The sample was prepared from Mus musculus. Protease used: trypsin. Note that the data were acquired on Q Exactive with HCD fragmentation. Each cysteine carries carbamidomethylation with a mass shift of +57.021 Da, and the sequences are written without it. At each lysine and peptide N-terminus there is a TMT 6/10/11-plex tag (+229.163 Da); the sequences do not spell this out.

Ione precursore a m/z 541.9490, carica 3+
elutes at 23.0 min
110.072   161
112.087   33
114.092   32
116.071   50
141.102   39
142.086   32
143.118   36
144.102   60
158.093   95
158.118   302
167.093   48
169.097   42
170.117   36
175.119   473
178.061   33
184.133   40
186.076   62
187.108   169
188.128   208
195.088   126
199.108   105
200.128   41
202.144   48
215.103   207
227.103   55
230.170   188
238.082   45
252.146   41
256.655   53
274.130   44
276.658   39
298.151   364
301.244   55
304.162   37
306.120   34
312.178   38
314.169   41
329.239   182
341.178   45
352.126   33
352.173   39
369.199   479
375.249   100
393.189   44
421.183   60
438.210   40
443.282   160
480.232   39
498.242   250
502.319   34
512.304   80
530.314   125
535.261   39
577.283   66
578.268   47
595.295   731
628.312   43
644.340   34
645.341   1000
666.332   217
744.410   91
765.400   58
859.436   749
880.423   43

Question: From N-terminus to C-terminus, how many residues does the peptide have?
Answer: The peptide is 13 residues long.

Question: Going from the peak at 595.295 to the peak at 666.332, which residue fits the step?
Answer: Gap: 71.037 | Match: alanine (A) | Residue mass: 71.037

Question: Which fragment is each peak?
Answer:
- 175.119: y1 +R
- 312.178: y2 +H
- 369.199: y3 +G
- 498.242: y4 +E
- 595.295: y5 +P
- 298.151: y5++
- 666.332: y6 +A
- 765.400: y7 +V
- 880.423: y8 +D
- 329.239: b1 +V
- 443.282: b2 +N
- 530.314: b3 +S
- 645.341: b4 +D
- 744.410: b5 +V
- 859.436: b6 +D
- 158.093: y1-NH3
- 352.173: y3-NH3
- 480.232: y4-H2O
- 577.283: y5-H2O
- 578.268: y5-NH3
- 512.304: b3-H2O
- 628.312: b4-NH3
- 301.244: a1
- 502.319: a3
- 141.102: internal AP-CO
- 167.093: internal GH-CO
- 169.097: internal AP
- 187.108: internal DV-CO
- 195.088: internal GH
- 199.108: internal PE-CO
- 215.103: internal DV
- 227.103: internal PE
- 314.169: internal VDV
- 421.183: internal PEGH
- 110.072: immonium H
- 112.087: immonium R-NH3
- 230.170: whole tag

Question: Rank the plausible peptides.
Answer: VNSDVDVAPEGHR
Assignment confidence: 99%

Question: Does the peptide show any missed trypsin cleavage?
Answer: Zero.

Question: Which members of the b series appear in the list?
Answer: b1, b2, b3, b4, b5 and b6.

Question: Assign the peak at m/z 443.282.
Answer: Peak m/z 443.282 -> b2: the first 2 residues (VN), charge 1+.